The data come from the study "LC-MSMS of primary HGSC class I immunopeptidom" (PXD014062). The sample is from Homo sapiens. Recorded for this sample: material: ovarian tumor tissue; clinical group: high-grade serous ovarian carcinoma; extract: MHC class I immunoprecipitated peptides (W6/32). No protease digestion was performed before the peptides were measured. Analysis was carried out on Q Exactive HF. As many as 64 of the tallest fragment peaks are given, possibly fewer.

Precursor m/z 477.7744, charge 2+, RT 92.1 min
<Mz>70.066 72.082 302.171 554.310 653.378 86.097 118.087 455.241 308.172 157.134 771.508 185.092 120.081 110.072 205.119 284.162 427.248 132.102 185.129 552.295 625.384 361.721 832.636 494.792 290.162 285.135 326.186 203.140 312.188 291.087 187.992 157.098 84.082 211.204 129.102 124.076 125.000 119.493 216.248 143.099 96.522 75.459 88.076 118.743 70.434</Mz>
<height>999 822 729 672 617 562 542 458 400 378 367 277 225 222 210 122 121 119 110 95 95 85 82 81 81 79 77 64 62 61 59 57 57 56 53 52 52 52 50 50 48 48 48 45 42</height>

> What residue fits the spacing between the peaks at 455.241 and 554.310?
Here the gap is 99.069, a match for valine (V) with its residue mass of 99.068.

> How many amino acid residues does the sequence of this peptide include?
The peptide is 9 residues long.

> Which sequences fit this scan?
GLHFVVPSV [high, 99%]

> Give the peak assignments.
immonium P 70.066 | immonium V 72.082 | y3 302.171 | b5 554.310 | b6 653.378 | immonium L/I 86.097 | y1 118.087 | b4 455.241 | b3 308.172 | int(PS) 185.092 | immonium F 120.081 | immonium H 110.072 | y2 205.119 | y3-H2O 284.162 | a4 427.248 | a6 625.384 | b3-H2O 290.162 | int(HF) 285.135 | int(PS-CO) 157.098

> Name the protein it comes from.
Transcription initiation factor TFIID subunit 2 (TAF2, Q6P1X5), residues 158 to 166.

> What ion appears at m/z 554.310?
Peak m/z 554.310 -> b5: the first 5 residues (GLHFV), charge 1+.

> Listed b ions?
b3, b4, b5 and b6.